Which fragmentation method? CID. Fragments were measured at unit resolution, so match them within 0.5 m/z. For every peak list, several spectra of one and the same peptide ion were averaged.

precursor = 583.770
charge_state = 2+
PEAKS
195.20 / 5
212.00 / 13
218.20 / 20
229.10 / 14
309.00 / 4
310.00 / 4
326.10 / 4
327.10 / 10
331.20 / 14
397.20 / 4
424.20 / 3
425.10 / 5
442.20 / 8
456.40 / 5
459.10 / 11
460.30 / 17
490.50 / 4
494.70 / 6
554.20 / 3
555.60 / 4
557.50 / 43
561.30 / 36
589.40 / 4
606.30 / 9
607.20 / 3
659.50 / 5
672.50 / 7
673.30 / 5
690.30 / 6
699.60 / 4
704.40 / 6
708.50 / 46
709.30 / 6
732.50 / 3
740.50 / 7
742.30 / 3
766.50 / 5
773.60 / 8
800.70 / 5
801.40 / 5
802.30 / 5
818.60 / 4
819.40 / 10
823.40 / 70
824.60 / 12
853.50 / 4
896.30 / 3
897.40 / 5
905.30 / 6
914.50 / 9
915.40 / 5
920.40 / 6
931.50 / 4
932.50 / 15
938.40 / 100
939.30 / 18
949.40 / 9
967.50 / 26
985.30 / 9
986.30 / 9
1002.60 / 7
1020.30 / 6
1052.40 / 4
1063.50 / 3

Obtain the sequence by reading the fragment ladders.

For precursor m/z 583.770 and charge 2+: neutral mass 1165.525 Da.

y series read C-terminus first; origin at water plus a proton (19.018):
y2 218.20: +199.18 = a gap (could be A + K/Q, in either order)
y3 331.20: +113.00 = L/I
y4 460.30: +129.10 = E
y5 561.30: +101.00 = T
y6 708.50: +147.20 = F
y7 823.40: +114.90 = D
y8 938.40: +115.00 = D
y9 1052.40: +114.00 = N
Last y -> MH+ (whole peptide): 114.13 = N

b series, read from the N-terminus, beginning at a proton (1.007):
b2 229.10: +228.09 = a gap (could be D + L/I, or E + V, or M + P, or N + N, in either order)
b4 459.10: +230.00 = a gap (could be D + D, or E + T, or M + V, in either order)
b5 606.30: +147.20 = F
b? 949.40: +343.10 = a gap that this step does not resolve
b? 1020.30: +70.90 = A
Final b -> MH+ less water: 128.22 = K/Q

Match = NNDDFTEIAK, mass (calc.) = 1165.525 Da. The mass differences alone cannot distinguish L from I or K from Q.

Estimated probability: 0.99
Interpreted peaks:
212.00 → b2-17
218.20 → y2
229.10 → b2
326.10 → b3-18
327.10 → b3-17
331.20 → y3
442.20 → b4-17 or y4-18
459.10 → b4
460.30 → y4
561.30 → y5
606.30 → b5
607.20 → b5 isotope
708.50 → y6
823.40 → y7
824.60 → y7 isotope
920.40 → y8-18
938.40 → y8
939.30 → y8 isotope
949.40 → b8
1020.30 → b9
1052.40 → y9